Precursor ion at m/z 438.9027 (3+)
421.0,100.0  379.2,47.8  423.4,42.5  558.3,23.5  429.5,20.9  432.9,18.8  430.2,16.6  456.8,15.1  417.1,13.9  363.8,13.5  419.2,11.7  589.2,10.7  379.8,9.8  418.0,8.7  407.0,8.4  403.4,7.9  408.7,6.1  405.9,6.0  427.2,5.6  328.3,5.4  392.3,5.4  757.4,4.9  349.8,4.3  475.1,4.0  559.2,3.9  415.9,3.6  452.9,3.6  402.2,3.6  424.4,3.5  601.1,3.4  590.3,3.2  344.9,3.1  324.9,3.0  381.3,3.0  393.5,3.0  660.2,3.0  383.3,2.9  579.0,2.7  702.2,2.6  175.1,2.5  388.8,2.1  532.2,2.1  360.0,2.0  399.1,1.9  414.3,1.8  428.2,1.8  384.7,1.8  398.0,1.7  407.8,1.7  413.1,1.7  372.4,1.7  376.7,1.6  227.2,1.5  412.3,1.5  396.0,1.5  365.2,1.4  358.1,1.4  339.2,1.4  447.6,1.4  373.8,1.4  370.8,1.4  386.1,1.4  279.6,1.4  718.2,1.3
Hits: {"AK(tmt)EPAGENGGR": "99%"}
Modified residues: a TMT 6/10/11-plex tag on K2
Monoisotopic mass: 1313.6891 Da
Precursor mass error: -2.1 ppm
Intensity explained: 37%
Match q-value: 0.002
Protein: NADPH--cytochrome P450 reductase (Por, P00388)
Residues: 496-506
Taxon: Rattus norvegicus
Order taken from the database: A1-K2, N8-G10
Ions assigned: y(1) 175.1 | y(4) 403.4 | y(5) 532.2 | y(6) 589.2 | y(7) 660.2 | y(8) 757.4 | y(8)(2+) 379.2 | b(2) 429.5 | b(3) 558.3 | b(5)(2+) 363.8 | b(6)(2+) 392.3 | b(7)(2+) 456.8 | prec-18(3+) 432.9 | b(3) isotope 559.2 | y(6) isotope 590.3

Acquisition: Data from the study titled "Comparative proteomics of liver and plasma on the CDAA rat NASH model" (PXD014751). Sample species: Rattus norvegicus. Recorded for this sample: strain: Han Wistar (RjHan:WI); time: 12 weeks on diet; diet: CDAA and CSAA animals mixed in one TMT plex. Proteolytic enzyme: trypsin. The fragmentation method was CID, and the measurements were made on Orbitrap Fusion Lumos. Fragment masses are of low resolution, good to about 0.5 m/z.